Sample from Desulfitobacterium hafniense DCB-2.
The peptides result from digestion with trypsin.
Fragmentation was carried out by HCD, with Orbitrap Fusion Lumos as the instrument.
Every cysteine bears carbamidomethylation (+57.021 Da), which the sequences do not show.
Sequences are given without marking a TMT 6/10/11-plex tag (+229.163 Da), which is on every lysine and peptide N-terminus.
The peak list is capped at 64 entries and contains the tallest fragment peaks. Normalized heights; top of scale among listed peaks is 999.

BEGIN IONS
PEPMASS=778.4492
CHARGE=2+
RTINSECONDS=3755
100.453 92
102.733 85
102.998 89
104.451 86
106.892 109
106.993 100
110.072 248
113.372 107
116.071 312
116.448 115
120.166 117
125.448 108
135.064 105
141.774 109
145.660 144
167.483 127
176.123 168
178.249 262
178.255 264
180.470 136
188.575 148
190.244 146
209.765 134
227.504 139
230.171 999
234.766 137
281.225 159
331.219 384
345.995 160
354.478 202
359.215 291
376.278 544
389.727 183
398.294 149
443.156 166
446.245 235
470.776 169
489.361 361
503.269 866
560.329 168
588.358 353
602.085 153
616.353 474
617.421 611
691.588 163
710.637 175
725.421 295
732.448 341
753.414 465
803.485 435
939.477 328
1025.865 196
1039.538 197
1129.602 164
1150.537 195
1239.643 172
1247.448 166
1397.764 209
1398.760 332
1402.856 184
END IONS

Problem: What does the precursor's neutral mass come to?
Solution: 1554.884 Da, obtained as 2 × (m/z − 1.00728).

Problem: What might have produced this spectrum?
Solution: ESGIHADGALK
Probability correct: 99%

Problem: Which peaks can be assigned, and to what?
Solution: 110.072 Imm-H; 230.171 tag ion; 331.219 a1; 359.215 b1; 376.278 y1; 446.245 b2; 470.776 y7^2+; 489.361 y2; 503.269 b3; 588.358 a4; 616.353 b4; 617.421 y4; 725.421 a5; 732.448 y5; 753.414 b5; 803.485 y6; 939.477 b7

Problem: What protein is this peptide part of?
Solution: Homocitrate synthase (Dhaf_1522, B8FP49), residues 286 to 296.

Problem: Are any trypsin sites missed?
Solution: None.

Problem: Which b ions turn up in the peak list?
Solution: b1, b2, b3, b4, b5 and b7.

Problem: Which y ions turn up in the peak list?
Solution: y1, y2, y4, y5, y6 and y7.